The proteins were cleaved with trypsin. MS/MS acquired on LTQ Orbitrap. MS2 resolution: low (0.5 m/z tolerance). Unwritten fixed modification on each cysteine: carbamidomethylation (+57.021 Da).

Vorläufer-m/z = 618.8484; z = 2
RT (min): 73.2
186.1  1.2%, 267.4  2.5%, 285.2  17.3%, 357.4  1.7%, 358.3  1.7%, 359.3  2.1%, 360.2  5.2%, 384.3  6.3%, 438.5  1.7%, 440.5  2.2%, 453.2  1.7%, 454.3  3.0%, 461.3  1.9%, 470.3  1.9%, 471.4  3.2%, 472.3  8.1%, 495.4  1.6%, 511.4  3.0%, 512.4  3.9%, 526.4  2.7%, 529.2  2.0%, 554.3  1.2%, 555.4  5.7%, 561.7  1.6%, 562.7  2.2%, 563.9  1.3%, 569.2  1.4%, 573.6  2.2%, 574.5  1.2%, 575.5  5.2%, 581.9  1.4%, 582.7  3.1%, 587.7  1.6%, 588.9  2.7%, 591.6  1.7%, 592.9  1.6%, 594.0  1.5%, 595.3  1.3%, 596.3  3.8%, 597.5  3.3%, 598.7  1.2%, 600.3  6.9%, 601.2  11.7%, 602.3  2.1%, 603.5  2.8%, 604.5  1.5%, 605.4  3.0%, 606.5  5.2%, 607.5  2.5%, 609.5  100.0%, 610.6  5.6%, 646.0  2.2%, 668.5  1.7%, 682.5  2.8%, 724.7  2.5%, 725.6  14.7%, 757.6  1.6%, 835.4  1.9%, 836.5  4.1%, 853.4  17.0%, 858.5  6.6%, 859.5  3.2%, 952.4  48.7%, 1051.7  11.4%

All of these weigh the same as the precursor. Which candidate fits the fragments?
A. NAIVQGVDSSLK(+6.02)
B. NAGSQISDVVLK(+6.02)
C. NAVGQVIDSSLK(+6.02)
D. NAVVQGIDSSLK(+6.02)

Select D (NAVVQGIDSSLK(+6.02)). How many b and y ions does each candidate match? 7 for A, 5 for B, 13 for C and 15 for D.

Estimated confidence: 0.99
Matched peaks: b3 (285.2), b4 (384.3), y4 (440.5), b5 (512.4), y10++ (526.4), y5 (555.4), parent-H2O++ (609.5), b7 (682.5), y7 (725.6), y8-NH3 (836.5), y8 (853.4), y9 (952.4), y10 (1051.7)